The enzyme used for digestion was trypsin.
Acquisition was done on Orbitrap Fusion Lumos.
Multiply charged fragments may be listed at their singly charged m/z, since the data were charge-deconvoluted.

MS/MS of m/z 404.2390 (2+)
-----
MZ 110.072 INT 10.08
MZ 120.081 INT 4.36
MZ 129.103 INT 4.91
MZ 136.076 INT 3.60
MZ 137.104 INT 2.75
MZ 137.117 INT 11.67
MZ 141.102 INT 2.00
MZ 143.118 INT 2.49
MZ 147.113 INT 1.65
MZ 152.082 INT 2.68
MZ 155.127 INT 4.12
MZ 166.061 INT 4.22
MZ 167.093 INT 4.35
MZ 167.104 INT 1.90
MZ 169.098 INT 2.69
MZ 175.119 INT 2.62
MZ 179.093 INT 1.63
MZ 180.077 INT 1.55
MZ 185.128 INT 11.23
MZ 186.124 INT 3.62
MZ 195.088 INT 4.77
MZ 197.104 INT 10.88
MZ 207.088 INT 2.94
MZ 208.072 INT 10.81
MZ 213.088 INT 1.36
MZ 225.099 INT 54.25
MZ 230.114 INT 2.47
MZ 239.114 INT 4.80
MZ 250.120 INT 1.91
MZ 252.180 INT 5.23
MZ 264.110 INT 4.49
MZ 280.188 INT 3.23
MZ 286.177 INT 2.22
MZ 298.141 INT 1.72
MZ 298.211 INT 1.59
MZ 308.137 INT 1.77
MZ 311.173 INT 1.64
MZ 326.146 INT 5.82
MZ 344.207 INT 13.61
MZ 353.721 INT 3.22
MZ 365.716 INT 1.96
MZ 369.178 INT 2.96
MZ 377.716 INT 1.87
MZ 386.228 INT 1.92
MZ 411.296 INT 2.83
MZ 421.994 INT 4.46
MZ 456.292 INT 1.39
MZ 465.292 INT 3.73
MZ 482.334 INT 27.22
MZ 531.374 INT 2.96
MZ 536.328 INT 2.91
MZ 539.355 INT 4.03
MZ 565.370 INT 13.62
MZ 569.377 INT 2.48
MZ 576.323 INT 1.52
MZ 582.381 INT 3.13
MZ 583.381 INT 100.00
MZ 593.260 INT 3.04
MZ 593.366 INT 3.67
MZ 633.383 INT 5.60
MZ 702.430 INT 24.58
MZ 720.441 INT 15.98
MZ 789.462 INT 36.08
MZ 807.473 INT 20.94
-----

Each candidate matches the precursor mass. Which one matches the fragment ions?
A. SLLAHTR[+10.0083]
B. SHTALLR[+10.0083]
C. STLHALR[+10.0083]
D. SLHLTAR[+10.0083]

It's B: SHTALLR[+10.0083]. A count of matched b and y ions gives 3 for A, 8 for B, 3 for C and 2 for D.

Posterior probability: 99%
Peaks accounted for: 110.072: H immonium, 185.128: y1, 197.104: a2, 207.088: b2-18, 225.099: b2, 239.114: internal-HT, 286.177: internal-TAL, 298.211: y2, 308.137: b3-18, 326.146: b3, 411.296: y3, 482.334: y4, 565.370: y5-18, 583.381: y5, 702.430: y6-18, 720.441: y6, 807.473: parent